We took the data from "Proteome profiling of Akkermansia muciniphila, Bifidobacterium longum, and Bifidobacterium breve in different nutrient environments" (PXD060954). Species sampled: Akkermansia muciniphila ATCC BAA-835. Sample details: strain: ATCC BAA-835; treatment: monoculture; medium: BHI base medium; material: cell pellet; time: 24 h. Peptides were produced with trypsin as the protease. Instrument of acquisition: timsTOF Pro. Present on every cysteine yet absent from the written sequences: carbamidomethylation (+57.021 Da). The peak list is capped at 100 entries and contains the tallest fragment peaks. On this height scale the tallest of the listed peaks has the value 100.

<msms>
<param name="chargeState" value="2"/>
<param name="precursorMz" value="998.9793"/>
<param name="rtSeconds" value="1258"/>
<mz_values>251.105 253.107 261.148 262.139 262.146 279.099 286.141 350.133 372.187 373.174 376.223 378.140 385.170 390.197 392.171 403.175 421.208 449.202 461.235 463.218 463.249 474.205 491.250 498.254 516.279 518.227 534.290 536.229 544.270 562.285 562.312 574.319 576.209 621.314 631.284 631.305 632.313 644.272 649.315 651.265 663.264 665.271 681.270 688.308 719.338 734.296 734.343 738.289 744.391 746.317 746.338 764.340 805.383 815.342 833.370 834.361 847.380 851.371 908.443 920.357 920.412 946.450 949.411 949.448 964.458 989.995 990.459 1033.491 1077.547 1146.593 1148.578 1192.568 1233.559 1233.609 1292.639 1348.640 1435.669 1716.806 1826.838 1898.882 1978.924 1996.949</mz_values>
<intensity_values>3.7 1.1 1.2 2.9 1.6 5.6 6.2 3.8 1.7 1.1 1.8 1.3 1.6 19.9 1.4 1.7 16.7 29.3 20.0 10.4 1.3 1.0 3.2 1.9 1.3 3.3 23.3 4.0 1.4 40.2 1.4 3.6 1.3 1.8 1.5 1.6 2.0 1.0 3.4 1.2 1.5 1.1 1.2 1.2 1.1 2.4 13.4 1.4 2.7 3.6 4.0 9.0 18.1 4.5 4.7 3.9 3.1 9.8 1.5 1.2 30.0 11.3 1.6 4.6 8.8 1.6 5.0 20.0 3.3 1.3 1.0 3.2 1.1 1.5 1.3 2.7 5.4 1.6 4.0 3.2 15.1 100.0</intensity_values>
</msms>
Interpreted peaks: y2 +DK (262.139), y3 +Q (390.197), y4 +A (461.235), y5 +L (574.319), y6 +C (734.343), y7 +A (805.383), y8 +D (920.412), y9 +L (1033.491), y10 +I (1146.593), y11 +S (1233.609), y12 +D (1348.640), y13 +S (1435.669), y16 +DYI (1826.838), y17(2+) +A (949.448), b3 +VAD (286.141), b4 +Y (449.202), b5 +I (562.285), b6 +S (649.315), b7 +D (764.340), b8 +S (851.371), b9 +I (964.458), b10 +L (1077.547), b11 +D (1192.568), y3-H2O (372.187), y3-NH3 (373.174), b5-H2O (544.270), b6-H2O (631.305), b7-H2O (746.338), b8-H2O (833.370), b9-H2O (946.450), a4 (421.208), a5 (534.290), precursor-NH3(2+) (990.459), precursor (1996.949), int(DY) (279.099), int(ADY) (350.133), int(ADYI) (463.218)
Interpretation: VADYISDSILDACLAQDK
Estimated confidence: 0.99
Molecular formula: C85H137N21O32S | Explained intensity: 82% | Source protein: S-adenosylmethionine synthase (metK, B2UR09) | Protein positions: 22-39 | Residues the ladder does not order: D17-K18